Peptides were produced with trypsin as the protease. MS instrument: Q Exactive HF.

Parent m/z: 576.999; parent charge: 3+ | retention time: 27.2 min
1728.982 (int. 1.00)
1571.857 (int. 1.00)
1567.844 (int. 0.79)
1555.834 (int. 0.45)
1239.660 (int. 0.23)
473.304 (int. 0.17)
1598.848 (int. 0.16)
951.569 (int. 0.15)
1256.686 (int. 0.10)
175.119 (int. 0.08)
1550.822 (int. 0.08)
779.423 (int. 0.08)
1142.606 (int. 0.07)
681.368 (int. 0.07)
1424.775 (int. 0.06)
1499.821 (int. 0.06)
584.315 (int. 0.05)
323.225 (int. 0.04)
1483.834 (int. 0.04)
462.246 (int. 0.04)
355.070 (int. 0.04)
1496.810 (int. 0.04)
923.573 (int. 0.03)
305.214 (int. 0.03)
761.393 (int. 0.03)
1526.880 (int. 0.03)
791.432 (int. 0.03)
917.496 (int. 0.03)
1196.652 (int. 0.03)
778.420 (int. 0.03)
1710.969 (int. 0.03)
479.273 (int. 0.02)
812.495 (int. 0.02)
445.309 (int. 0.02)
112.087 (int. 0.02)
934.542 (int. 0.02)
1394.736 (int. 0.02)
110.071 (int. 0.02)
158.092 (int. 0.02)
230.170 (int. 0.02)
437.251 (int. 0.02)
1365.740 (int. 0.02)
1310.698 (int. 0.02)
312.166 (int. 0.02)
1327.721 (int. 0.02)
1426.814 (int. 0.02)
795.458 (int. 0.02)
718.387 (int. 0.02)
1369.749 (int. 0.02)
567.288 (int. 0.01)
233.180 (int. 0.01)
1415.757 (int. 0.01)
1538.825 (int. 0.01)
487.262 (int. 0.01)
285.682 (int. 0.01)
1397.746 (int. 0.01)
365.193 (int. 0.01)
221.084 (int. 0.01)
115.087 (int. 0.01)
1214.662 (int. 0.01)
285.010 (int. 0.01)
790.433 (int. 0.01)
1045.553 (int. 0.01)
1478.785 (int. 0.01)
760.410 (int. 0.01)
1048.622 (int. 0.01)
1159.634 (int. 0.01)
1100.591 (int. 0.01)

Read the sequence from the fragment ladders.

The 3+ precursor ion, m/z 576.999, has neutral mass 1727.975 Da.

Take water plus a proton (19.018) as the start and read the y series from the C-terminus:
y1 175.119: +156.101 = R
y? 487.262: +312.143 = residues left unassigned
y? 584.315: +97.053 = P
y? 681.368: +97.053 = P
y? 778.420: +97.052 = P
y? 1159.634: +381.214 = residues left unassigned
y? 1256.686: +97.052 = P
y? 1327.721: +71.035 = A
Subtracting the last y ion from MH+: 401.26 = P with the terminal +304.21

b ions: N-terminus first, starting mass one proton (1.007):
b2 473.304: +472.297 = a gap that fits A + P, after taking off the terminal +304.21 (order open)
b? 951.569: +478.265 = residues left unassigned
b? 1048.622: +97.053 = P
b? 1426.814: +378.192 = residues left unassigned
b? 1483.834: +57.020 = G
MH+ minus water minus the last b ion: 227.14 = a gap that fits A + R, or L/I + N, or Q + V (order open)

Between the cleavages of b 1426.814 and y 487.262, by the precursor mass: 184.09 = a gap that fits P + S (order open)
Between the cleavages of b 1483.834 and y 175.119, by the precursor mass: 71.04 = A

What the steps support is (+304.21)-PAP<gap 381.214>PPP<gap 184.09>GAR; they leave the rest open.

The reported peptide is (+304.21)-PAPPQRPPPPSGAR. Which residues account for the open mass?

The gap of 381.214 is PQR, calculated 381.212.
The gap of 184.09 is PS, calculated 184.085.
The whole peptide comes to 1727.976 Da, against 1727.975 measured.

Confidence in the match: 99%
Interpreted peaks:
immonium R-NH3 112.09
y(1)-NH3 158.09
y(1) 175.12
whole tag 305.21
a(2) 445.31
b(2) 473.30
internal-PPQR 479.27
y(5) 487.26
y(6)-NH3 567.29
y(6) 584.32
y(7) 681.37
y(8)-H2O 760.41
y(8)-NH3 761.39
y(8) 778.42
y(9)-NH3 917.50
a(6) 923.57
b(6)-NH3 934.54
b(6) 951.57
y(10)-NH3 1045.55
b(7) 1048.62
y(11)-NH3 1142.61
y(11) 1159.63
y(12)-NH3 1239.66
y(12) 1256.69
y(13)-NH3 1310.70
y(13) 1327.72
b(11) 1426.81
b(12) 1483.83
precursor 1728.98